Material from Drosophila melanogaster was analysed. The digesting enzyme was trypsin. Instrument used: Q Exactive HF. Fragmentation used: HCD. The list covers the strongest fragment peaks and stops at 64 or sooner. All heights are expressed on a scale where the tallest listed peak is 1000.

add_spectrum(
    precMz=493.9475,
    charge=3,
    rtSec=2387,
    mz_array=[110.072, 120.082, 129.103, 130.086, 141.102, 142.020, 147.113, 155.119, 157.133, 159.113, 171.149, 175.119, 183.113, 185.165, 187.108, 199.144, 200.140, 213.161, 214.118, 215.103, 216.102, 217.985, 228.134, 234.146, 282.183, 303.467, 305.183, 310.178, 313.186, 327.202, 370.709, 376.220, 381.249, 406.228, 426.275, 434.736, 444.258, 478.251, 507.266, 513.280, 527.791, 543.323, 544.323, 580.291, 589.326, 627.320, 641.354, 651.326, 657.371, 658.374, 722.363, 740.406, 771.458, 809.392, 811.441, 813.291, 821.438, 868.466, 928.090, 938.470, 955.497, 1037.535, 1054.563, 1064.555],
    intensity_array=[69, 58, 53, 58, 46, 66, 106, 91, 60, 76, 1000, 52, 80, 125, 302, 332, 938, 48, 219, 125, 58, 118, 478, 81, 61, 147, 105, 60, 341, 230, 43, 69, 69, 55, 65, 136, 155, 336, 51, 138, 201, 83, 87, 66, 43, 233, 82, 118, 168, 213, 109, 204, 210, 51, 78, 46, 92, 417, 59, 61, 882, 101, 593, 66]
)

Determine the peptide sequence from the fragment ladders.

The precursor has m/z 493.9475 and charge 3+, which gives a neutral mass of 1478.821 Da.

Series: y; read from: C-terminus; start: water plus a proton (19.018):
y1 147.113: +128.095 = K
y2 234.146: +87.033 = S
y3 305.183: +71.037 = A
y4 376.220: +71.037 = A
y5 513.280: +137.060 = H
y6 627.320: +114.040 = N
y7 740.406: +113.086 = L/I
y8 811.441: +71.035 = A
y9 868.466: +57.025 = G
y10 955.497: +87.031 = S
y11 1054.563: +99.066 = V
Final y -> MH+: 425.26 = residues not identified by this step

Beginning at a proton (1.007), read the b ions from the N-terminus:
b2 199.144: +198.137 = a gap consistent with V + V
b3 313.186: +114.042 = N
b4 426.275: +113.089 = L/I

Putting the steps together: [198.137]NLVSGALNHAASK. This is not a full sequence. Leu and Ile weigh the same, so both are written L.

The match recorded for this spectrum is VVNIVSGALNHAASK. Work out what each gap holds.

198.137: VV, 198.137 by calculation
Its calculated mass is 1478.821 Da, and the precursor gives 1478.821.

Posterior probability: 0.99
Annotated peaks: imm. H (110.072), y1-H2O (129.103), y1-NH3 (130.086), y1 (147.113), internal VS-CO (159.113), a2 (171.149), internal IV-CO (185.165), internal VS (187.108), b2 (199.144), internal NI-CO (200.140), internal IV (213.161), internal VN (214.118), internal NI (228.134), y2 (234.146), y3 (305.183), b3 (313.186), internal VNI (327.202), y7++ (370.709), y4 (376.220), y8++ (406.228), b4 (426.275), y9++ (434.736), y10++ (478.251), y5 (513.280), y11++ (527.791), y6 (627.320), y13++ (641.354), y7 (740.406), y8 (811.441), y9 (868.466), y10-NH3 (938.470), y10 (955.497), y11-NH3 (1037.535), y11 (1054.563)